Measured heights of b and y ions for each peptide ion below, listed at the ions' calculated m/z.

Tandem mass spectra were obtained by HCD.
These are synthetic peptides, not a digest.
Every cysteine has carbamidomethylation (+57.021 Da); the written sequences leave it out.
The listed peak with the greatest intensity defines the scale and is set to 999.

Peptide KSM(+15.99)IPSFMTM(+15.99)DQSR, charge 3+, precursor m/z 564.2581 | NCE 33
175.119	999	y1
216.134	73	b2
262.151	249	y2
326.640	75	y5²⁺
330.673	55	b6²⁺
363.170	90	b3
377.163	379	y6²⁺
390.210	687	y3
442.684	70	y7²⁺
476.254	599	b4
505.237	893	y4
520.251	52	b9²⁺
608.260	47	y10²⁺
652.272	581	y5
660.339	595	b6
753.320	912	y6
807.407	896	b7
884.360	170	y7
938.447	141	b8

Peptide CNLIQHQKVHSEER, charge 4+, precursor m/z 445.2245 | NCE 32
175.119	426	y1
275.081	410	b2
304.162	527	y2
329.151	346	y5²⁺
383.863	449	y9³⁺
388.165	228	b3
433.204	127	y3
442.733	182	y7²⁺
464.244	471	y11³⁺
501.249	116	b4
501.939	402	y12³⁺
506.762	264	y8²⁺
511.764	93	b8²⁺
520.236	999	y4
539.953	109	y13³⁺
575.292	887	y9²⁺
629.308	100	b5
639.321	206	y10²⁺
657.295	797	y5
695.863	433	y11²⁺
756.363	321	y6
884.458	272	y7
1012.517	172	y8

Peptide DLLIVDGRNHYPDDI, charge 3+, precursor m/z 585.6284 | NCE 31
132.102	224	y1
229.118	999	b2
342.202	180	b3
459.209	980	y4
543.752	196	y9²⁺
601.265	146	y10²⁺
622.272	201	y5
650.799	608	y11²⁺
707.341	976	y12²⁺
754.878	109	b13²⁺
763.884	805	y13²⁺
812.392	79	b14²⁺
1201.523	110	y10
1300.592	88	y11

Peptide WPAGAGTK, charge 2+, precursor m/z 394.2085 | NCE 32
147.113	106	y1
248.160	56	y2
284.139	10	b2
301.169	242	y7²⁺
305.182	140	y3
355.176	10	b3
376.219	69	y4
433.241	374	y5
504.278	320	y6
601.330	999	y7
641.304	7	b7

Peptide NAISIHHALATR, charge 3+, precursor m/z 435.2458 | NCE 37
175.119	156	y1
186.087	210	b2
276.167	39	y2
299.171	49	b3
334.696	403	y6²⁺
347.204	131	y3
386.203	31	b4
403.225	514	y7²⁺
459.767	34	y8²⁺
460.288	286	y4
479.267	4	b9²⁺
503.283	204	y9²⁺
531.325	819	y5
559.825	45	y10²⁺
565.309	6	b11²⁺
595.344	11	y11²⁺
668.384	999	y6
805.443	251	y7
918.527	21	y8
1005.559	27	y9

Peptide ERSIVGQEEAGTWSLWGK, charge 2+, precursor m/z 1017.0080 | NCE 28
147.113	160	y1
204.134	553	y2
373.183	50	b3
390.214	999	y3
486.267	56	b4
503.298	233	y4
585.336	271	b5
590.330	318	y5
765.863	105	b14²⁺
770.416	164	b7
776.409	137	y6
877.457	30	y7
899.458	146	b8
915.444	181	b16²⁺
934.478	137	y8
943.955	149	b17²⁺
952.487	241	y17²⁺
1005.515	153	y9
1028.501	187	b9
1099.538	115	b10
1134.558	44	y10
1156.559	103	b11
1257.607	180	b12
1443.686	174	b13
1448.680	52	y13
1530.718	58	b14
1643.802	220	b15
1829.882	52	b16

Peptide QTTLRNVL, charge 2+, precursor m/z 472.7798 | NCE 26
132.102	493	y1
230.114	210	b2
231.170	93	y2
300.677	6	b5²⁺
307.703	5	y5²⁺
345.213	9	y3
357.698	89	b6²⁺
358.227	24	y6²⁺
407.233	281	b7²⁺
408.751	12	y7²⁺
444.245	7	b4
501.314	376	y4
600.346	32	b5
614.398	280	y5
714.389	107	b6
715.446	999	y6
813.458	80	b7
816.494	233	y7

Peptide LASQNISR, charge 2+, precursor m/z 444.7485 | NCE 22
175.119	27	y1
185.128	500	b2
262.151	116	y2
272.160	52	b3
309.172	19	y5²⁺
352.688	371	y6²⁺
375.235	68	y3
388.206	73	y7²⁺
400.219	18	b4
489.278	221	y4
514.262	21	b5
617.337	114	y5
627.346	19	b6
704.369	999	y6
714.378	6	b7
775.406	263	y7

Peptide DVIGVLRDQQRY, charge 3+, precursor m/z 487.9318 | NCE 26
182.081	4	y1
215.103	140	b2
328.187	16	b3
385.208	8	b4
433.217	6	y6²⁺
489.759	46	y7²⁺
539.294	50	y8²⁺
567.804	678	y9²⁺
594.299	13	y4
624.346	999	y10²⁺
709.326	5	y5

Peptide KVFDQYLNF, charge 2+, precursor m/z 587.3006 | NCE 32
166.086	680	y1
228.171	46	b2
280.129	525	y2
309.666	41	b5²⁺
375.239	118	b3
391.198	34	b6²⁺
393.213	31	y3
447.740	11	b7²⁺
490.266	213	b4
556.277	26	y4
618.325	526	b5
781.388	999	b6
894.472	453	b7
1008.515	193	b8

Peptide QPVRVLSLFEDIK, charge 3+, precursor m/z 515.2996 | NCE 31
147.113	390	y1
226.119	48	b2
260.197	999	y2
326.171	45	y5²⁺
375.224	126	y3
504.266	177	y4
610.356	108	y10²⁺
651.335	593	y5
659.890	53	y11²⁺
699.393	26	b12²⁺
708.417	51	y12²⁺
764.419	256	y6
851.451	497	y7
964.535	21	y8

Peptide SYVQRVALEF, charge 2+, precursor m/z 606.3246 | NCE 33
166.086	999	y1
251.103	650	b2
295.129	108	y2
317.669	64	b5²⁺
350.171	77	b3
367.203	99	b6²⁺
402.722	85	b7²⁺
408.213	36	y3
459.264	33	b8²⁺
634.331	379	b5
733.399	249	b6
734.420	258	y6
804.436	851	b7
862.478	601	y7
917.520	949	b8
961.547	836	y8
1046.563	580	b9

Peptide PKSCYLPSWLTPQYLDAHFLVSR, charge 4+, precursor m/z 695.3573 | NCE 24
226.155	31	b2
375.186	27	b6²⁺
379.719	26	y6²⁺
415.238	56	y7²⁺
474.303	25	y4
482.589	309	y12³⁺
516.272	99	y13³⁺
560.268	114	b9²⁺
610.825	42	y10²⁺
616.810	75	b10²⁺
636.281	36	b5
667.334	286	b11²⁺
674.854	47	y11²⁺
677.355	387	y17³⁺
723.380	999	y12²⁺
749.365	195	b6
773.904	442	y13²⁺
829.468	45	y7
830.446	170	y14²⁺
923.486	56	y15²⁺
933.450	48	b8
967.002	62	y16²⁺
1015.528	69	y17²⁺
1119.529	75	b9
1220.642	41	y10
1333.661	37	b11